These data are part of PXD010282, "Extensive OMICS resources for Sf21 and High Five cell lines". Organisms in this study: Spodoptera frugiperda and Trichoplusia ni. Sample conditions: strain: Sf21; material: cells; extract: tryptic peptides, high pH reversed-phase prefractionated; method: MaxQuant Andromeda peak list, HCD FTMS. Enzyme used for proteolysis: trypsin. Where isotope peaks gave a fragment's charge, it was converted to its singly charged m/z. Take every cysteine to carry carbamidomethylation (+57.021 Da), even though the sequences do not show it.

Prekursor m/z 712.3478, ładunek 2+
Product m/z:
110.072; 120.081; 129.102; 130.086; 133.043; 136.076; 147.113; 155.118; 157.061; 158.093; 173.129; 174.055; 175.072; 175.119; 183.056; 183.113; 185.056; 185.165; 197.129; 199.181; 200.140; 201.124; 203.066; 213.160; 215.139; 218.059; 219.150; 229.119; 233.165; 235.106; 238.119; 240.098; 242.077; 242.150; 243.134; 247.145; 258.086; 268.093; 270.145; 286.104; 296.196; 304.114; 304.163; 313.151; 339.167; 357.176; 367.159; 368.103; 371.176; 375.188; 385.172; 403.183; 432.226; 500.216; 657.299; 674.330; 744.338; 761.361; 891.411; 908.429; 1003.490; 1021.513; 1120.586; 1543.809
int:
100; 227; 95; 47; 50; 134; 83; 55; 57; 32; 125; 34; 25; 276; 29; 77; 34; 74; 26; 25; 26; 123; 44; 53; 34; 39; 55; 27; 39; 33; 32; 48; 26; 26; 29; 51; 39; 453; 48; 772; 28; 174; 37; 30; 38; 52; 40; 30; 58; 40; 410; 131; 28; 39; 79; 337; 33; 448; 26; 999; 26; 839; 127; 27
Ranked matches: {"DSTVIFSPCIER": 0.99}
PTMs: only the fixed ones | Chemical formula: C61H98N16O21S | Monoisotopic mass: 1422.6813 Da | Share of listed intensity explained: 75% | Bond coverage: 8 of 11 | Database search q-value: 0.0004 | Order not fixed by the main ion series: D1-S2, P8-I10
Ion assignments: {"y7": 908.429, "y8": 1021.513, "b3-H2O": 286.104, "y6": 761.361, "b4-H2O": 385.172, "y5": 674.330, "y1": 175.119, "F immonium": 120.081, "b3": 304.114, "b4": 403.183, "y9": 1120.586, "internal TV-CO": 173.129, "internal TV": 201.124, "y5-NH3": 657.299, "internal TV-H2O": 183.113, "internal VI-CO": 185.165, "internal PCI": 371.176, "internal VI": 213.160, "C(cam) immonium": 133.043, "b2": 203.066, "a4": 375.188, "internal PCIE": 500.216, "y2": 304.163, "b2-H2O": 185.056, "internal IE-CO": 215.139, "y6-NH3": 744.338, "internal FS": 235.106, "y1-NH3": 158.093, "internal IE": 243.134, "y7-NH3": 891.411, "a2": 175.072}